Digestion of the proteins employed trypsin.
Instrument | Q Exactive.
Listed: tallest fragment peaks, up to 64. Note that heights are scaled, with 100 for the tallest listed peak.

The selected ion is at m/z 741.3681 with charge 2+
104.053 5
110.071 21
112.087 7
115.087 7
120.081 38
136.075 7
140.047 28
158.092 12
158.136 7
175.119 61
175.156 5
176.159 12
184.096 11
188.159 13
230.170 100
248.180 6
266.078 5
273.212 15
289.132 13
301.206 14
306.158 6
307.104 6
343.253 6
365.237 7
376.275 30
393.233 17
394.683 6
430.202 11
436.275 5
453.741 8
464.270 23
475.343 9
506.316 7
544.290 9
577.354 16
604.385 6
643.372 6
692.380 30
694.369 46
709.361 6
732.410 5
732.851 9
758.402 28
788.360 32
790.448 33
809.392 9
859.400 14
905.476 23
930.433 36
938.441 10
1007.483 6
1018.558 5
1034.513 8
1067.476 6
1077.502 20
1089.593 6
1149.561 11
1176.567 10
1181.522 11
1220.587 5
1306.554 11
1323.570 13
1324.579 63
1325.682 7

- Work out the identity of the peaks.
  104.053 [immonium M] | 112.087 [immonium R-NH3] | 120.081 [immonium F] | 158.092 [y1-NH3] | 175.119 [y1] | 230.170 [whole tag] | 273.212 [a1] | 289.132 [y2-NH3] | 301.206 [b1] | 306.158 [y2] | 544.290 [b3] | 694.369 [y6] | 732.851 [p-NH3^2] | 788.360 [b5] | 809.392 [y7] | 859.400 [b6] | 930.433 [b7] | 938.441 [y8] | 1067.476 [y9] | 1077.502 [b8] | 1176.567 [b9] | 1181.522 [y10]

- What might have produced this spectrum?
  1. [TMT6plex]-ANEEDAAFVMR, probability 99%

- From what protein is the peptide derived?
  Protein kinase domain-containing protein (NEMVEDRAFT_v1g205307, A7S1E1), residues 118 to 128.

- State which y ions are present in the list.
  y1, y2, y6, y7, y8, y9 and y10.